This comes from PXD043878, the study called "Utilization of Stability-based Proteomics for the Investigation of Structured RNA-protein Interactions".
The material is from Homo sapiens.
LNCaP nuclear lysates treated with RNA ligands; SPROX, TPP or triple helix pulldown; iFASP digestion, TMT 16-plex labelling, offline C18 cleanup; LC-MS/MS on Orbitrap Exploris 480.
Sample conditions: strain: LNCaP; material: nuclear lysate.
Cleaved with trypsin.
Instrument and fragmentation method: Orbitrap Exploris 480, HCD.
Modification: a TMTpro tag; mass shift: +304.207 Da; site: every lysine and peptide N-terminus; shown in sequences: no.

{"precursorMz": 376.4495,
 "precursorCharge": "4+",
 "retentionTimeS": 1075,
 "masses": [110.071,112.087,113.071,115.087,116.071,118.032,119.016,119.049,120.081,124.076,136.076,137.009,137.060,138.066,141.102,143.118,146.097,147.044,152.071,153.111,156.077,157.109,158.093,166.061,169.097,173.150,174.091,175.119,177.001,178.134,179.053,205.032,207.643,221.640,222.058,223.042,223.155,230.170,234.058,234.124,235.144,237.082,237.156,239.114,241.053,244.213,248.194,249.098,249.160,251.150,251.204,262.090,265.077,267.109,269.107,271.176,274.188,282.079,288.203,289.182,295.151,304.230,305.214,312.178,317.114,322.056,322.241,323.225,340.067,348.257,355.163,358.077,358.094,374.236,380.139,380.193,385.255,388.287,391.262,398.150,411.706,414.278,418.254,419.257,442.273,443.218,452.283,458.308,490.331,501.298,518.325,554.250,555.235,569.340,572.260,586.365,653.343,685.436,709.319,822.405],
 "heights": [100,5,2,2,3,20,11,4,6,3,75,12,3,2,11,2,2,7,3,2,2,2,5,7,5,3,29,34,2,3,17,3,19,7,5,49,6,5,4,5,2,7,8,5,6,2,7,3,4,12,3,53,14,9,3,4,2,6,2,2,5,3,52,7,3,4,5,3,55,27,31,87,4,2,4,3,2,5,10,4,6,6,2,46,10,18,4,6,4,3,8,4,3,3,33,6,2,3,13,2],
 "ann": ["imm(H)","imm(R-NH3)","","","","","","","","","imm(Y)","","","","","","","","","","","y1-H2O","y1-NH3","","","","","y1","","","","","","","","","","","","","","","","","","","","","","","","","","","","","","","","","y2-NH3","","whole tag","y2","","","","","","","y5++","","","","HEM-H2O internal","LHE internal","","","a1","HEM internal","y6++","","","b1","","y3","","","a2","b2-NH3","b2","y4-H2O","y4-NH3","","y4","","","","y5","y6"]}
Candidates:
  NVYLHEMHR: almost certain
Molecular formula: C60[13C]7H104N18[15N]2O17S; Monoisotopic mass: 1501.7785 Da; Precursor mass error: -6.4 ppm; Explained intensity: 42%; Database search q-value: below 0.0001; Measured neutral mass: 1501.769 Da; Residues whose order the peaks leave open: none